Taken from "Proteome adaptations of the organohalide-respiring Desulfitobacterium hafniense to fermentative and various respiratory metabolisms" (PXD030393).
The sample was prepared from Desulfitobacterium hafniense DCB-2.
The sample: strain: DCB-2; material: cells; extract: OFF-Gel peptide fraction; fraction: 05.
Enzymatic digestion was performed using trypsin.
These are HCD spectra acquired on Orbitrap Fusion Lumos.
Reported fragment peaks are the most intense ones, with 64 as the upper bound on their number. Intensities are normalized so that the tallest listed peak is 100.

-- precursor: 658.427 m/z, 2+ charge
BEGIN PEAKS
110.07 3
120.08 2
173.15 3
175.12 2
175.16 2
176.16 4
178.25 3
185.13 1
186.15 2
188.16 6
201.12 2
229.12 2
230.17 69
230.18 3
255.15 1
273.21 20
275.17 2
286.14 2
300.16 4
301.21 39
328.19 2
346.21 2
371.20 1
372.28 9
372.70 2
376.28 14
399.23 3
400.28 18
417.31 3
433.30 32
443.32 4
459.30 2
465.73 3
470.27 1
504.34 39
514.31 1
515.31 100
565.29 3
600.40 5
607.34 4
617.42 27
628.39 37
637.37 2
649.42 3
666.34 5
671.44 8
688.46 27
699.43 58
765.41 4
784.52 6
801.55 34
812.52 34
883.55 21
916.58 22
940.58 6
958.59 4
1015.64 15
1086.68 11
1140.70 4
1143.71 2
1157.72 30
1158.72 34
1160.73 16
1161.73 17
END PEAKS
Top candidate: (+229.16)-AVDLALAGK(+229.16)
Confidence: 99%
Could also be: none
Modifications: a TMT 6/10/11-plex tag on the N-terminus and a TMT 6/10/11-plex tag on K9
Calculated monoisotopic mass: 1314.8277 Da
Share of listed intensity explained: 78%
Backbone bonds with an ion: 8 of 8
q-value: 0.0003
Protein: Methyl-accepting chemotaxis sensory transducer (Dhaf_1373, B8G2B1)
Protein positions: 133-141
Neutral mass: 1314.839 Da
Stretches of unproven order: none
Peak annotations:
| m/z | ion |
|---|---|
| 185.13 | internal LA |
| 201.12 | internal DL-CO |
| 229.12 | internal DL |
| 230.17 | cleaved tag |
| 273.21 | a1 |
| 300.16 | internal DLA |
| 301.21 | b1 |
| 328.19 | internal VDL |
| 372.28 | a2 |
| 376.28 | y1 |
| 399.23 | internal VDLA |
| 400.28 | b2 |
| 433.30 | y2 |
| 504.34 | y3 |
| 515.31 | b3 |
| 600.40 | y4-NH3 |
| 617.42 | y4 |
| 628.39 | b4 |
| 649.42 | p-H2O++ |
| 671.44 | y5-NH3 |
| 688.46 | y5 |
| 699.43 | b5 |
| 784.52 | y6-NH3 |
| 801.55 | y6 |
| 812.52 | b6 |
| 883.55 | b7 |
| 916.58 | y7 |
| 940.58 | b8 |
| 1015.64 | y8 |